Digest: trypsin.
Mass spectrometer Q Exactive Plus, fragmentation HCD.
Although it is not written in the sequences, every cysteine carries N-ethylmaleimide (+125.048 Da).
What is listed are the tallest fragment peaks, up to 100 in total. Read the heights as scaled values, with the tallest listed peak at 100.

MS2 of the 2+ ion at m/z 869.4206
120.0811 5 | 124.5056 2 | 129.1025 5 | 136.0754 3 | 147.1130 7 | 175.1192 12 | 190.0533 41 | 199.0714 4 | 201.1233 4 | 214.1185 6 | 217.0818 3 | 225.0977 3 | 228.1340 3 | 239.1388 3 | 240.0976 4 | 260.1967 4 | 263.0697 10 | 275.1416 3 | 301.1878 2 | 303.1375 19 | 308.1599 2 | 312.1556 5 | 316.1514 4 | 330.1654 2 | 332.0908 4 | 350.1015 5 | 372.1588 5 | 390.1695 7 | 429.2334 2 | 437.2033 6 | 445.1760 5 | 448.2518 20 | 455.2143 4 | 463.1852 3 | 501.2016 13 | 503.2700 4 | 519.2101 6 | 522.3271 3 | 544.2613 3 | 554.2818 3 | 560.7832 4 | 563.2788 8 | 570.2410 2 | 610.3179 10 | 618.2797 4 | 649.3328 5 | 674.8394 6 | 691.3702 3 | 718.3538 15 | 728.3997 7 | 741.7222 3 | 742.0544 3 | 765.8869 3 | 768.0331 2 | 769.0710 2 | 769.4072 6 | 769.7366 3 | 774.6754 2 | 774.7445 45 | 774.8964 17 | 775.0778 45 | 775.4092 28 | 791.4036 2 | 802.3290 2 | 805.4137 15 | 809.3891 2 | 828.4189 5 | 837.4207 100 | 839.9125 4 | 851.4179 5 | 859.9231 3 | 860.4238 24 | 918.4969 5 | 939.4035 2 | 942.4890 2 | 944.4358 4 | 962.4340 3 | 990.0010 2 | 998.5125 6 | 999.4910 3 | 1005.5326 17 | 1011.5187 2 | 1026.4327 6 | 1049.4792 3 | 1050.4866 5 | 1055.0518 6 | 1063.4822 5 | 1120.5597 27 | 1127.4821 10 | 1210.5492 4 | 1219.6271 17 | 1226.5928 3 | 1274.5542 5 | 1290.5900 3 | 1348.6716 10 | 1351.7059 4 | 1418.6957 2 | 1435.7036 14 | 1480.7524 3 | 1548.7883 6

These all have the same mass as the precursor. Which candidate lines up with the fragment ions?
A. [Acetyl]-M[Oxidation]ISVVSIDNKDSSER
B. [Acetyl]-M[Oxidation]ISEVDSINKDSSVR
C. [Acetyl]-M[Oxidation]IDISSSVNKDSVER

Choose B, [Acetyl]-M[Oxidation]ISEVDSINKDSSVR.

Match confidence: 0.99
Fragment matches:
mz,ion
837.4207,precursor-CH4SO 2+
190.0533,b1
1120.5597,y10
448.2518,y4
303.1375,b2
774.8964,y14 2+
1005.5326,y9
1219.6271,y11
718.3538,y13 2+
805.4137,y7
1435.7036,y13
501.2016,b4-H2O
175.1192,y1
1348.6716,y12
610.3179,y11 2+
563.2788,y5
390.1695,b3
1548.7883,y14
674.8394,y12 2+
519.2101,b4
918.4969,y8
372.1588,b3-H2O
312.1556,int ISE-H2O
316.1514,int SEV
455.2143,b4-CH4SO
201.1233,int IS
503.2700,y9 2+
618.2797,b5
199.0714,int SE-H2O
560.7832,y10 2+
275.1416,a2
691.3702,y6
228.1340,int IN
1290.5900,b11
554.2818,b5-CH4SO
217.0818,int SE
1226.5928,b11-CH4SO
239.1388,b2-CH4SO
765.8869,y14-H2O 2+
429.2334,int ISEV
330.1654,int ISE
802.3290,b7-H2O